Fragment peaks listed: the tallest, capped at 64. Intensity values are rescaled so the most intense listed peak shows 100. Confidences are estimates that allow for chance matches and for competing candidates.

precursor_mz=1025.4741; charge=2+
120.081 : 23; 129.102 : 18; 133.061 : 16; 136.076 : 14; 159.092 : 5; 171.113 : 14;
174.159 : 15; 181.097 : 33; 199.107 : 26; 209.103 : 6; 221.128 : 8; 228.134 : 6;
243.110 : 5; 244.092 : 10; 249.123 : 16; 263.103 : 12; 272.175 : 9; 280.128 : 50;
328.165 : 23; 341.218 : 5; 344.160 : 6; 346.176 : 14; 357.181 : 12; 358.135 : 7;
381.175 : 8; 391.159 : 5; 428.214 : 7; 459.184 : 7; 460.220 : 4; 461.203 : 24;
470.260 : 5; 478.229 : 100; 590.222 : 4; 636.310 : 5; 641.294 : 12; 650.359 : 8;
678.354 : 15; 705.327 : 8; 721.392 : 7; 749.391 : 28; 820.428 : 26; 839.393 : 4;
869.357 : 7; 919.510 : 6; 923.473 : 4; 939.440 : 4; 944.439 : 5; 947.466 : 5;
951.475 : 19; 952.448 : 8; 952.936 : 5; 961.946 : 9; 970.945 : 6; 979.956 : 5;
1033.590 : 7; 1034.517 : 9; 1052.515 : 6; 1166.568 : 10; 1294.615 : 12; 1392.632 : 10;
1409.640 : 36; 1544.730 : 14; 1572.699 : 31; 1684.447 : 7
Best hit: INELAHAAMTNQDYPTFN
P(correct): 0.99
Mods: none
Elemental formula: C89H132N24O30S
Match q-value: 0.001
Precursor neutral mass: 2048.934 Da
Peptide ends: one end was not made by the enzyme
Order not shown by the fragments: I1-N2, A5-H6
Interpreted peaks: 120.081 [F immonium], 133.061 [y1], 136.076 [Y immonium], 171.113 [internal PT-CO], 181.097 [internal PT-H2O], 199.107 [internal PT], 209.103 [internal AH], 221.128 [internal TF-CO], 228.134 [b2], 243.110 [internal NQ], 244.092 [internal NE], 249.123 [internal TF], 263.103 [y2-NH3], 280.128 [y2], 328.165 [internal PTF-H2O], 346.176 [internal PTF], 357.181 [b3], 358.135 [internal NQD], 381.175 [y3], 428.214 [internal NELA], 459.184 [internal TNQD], 460.220 [y4-H2O], 461.203 [y4-NH3], 470.260 [b4], 478.229 [y4], 641.294 [y5], 650.359 [a6], 678.354 [b6], 705.327 [b13++], 721.392 [a7], 749.391 [b7], 820.428 [b8], 923.473 [a9], 951.475 [b9], 1034.517 [b10-H2O], 1052.515 [b10], 1166.568 [b11], 1294.615 [b12], 1392.632 [b13-NH3], 1409.640 [b13], 1572.699 [b14]

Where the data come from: Peptides were produced with trypsin as the protease. The mass spectrometer used was Q Exactive, with HCD as the fragmentation method.